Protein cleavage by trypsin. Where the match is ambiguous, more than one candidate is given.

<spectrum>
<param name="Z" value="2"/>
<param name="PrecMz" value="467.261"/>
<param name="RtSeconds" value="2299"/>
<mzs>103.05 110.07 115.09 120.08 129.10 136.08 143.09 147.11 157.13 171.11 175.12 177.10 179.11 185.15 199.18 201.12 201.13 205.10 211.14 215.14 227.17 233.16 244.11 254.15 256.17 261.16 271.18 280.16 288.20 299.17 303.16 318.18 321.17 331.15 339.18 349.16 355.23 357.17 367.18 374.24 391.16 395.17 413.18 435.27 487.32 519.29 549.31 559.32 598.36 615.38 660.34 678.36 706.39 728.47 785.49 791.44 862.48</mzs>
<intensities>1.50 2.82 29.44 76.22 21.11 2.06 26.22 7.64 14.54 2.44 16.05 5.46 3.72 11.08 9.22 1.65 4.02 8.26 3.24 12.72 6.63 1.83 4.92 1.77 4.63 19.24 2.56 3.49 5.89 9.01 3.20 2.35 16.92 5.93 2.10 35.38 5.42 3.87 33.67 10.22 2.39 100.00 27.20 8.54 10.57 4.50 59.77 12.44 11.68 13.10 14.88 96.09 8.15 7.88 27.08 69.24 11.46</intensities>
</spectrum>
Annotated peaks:
m/z 175.12: y1
m/z 288.20: y2
m/z 435.27: y3
m/z 549.31: y4
m/z 678.36: y5
m/z 791.44: y6
m/z 862.48: y7
m/z 256.17: b3
m/z 271.18: y2-NH3
m/z 660.34: y5-H2O
m/z 115.09: a2
m/z 391.16: internal-ENF
m/z 120.08: immonium F
Proposed peptides:
1) AALENFLR: 99%
Elemental formula: C42H68N12O12; Monoisotopic mass: 932.5080 Da; Matched intensity: 43%; Bond coverage: 7 of 7; Observed mass: 932.507 Da